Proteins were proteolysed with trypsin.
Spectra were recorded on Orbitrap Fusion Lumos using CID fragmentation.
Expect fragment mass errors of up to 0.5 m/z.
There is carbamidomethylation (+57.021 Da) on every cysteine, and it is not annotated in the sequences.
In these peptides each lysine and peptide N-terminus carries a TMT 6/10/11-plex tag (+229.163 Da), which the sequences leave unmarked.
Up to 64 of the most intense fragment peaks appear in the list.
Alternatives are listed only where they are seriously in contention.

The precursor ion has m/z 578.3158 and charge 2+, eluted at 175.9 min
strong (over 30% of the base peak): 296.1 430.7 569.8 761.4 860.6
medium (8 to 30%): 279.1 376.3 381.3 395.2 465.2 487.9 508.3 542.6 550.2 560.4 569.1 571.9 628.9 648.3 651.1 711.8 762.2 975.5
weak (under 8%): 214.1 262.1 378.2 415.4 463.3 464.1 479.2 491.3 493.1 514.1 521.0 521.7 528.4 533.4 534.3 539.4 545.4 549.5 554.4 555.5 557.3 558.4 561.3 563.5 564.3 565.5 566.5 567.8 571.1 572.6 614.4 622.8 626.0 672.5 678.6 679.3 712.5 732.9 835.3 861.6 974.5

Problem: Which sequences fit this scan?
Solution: TSMVLVNY - 99%

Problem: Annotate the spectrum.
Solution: 860.6 (b6); 761.4 (b5); 569.8 (precursor-H2O++); 296.1 (y2); 648.3 (b4); 508.3 (y4); 395.2 (y3); 279.1 (y2-NH3); 974.5 (b7); 491.3 (y4-NH3); 861.6 (b6 isotope); 378.2 (y3-NH3)